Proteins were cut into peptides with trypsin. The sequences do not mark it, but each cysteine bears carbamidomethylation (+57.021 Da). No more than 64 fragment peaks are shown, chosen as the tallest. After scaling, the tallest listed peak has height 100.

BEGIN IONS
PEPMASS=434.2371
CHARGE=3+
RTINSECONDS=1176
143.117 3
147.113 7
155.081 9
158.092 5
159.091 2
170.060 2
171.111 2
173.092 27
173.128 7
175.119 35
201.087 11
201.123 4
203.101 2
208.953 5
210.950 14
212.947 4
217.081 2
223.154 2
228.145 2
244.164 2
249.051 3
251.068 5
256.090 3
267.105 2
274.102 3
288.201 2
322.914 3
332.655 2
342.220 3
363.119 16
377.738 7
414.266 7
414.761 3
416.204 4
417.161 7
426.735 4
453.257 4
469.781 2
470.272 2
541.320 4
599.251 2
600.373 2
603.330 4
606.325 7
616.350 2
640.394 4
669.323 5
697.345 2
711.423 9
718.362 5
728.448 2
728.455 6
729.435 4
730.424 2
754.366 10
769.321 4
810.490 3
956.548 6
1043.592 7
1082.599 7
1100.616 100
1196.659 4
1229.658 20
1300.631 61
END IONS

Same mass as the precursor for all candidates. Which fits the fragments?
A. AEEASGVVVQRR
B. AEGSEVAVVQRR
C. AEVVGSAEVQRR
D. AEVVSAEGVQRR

Choice B (AEGSEVAVVQRR). Matched b and y ions per candidate: 4 for A, 7 for B, 4 for C and 4 for D.

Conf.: 99%
Marked peaks: {"y1": 175.119, "y6": 728.455, "y7²⁺": 414.266, "y9": 1043.592, "y10": 1100.616, "y11": 1229.658, "b2": 201.087, "y1-NH3": 158.092, "y4-NH3": 541.320, "y5-NH3": 640.394, "y6-NH3": 711.423, "y7-NH3": 810.490, "y8-H2O²⁺": 469.781, "y8-NH3²⁺": 470.272, "y10-H2O": 1082.599, "y11-H2O²⁺": 606.325, "a2": 173.092, "int. VA-CO": 143.117, "int. VA": 171.111, "int. SE": 217.081, "int. EGS-H2O": 256.090, "int. EGS": 274.102}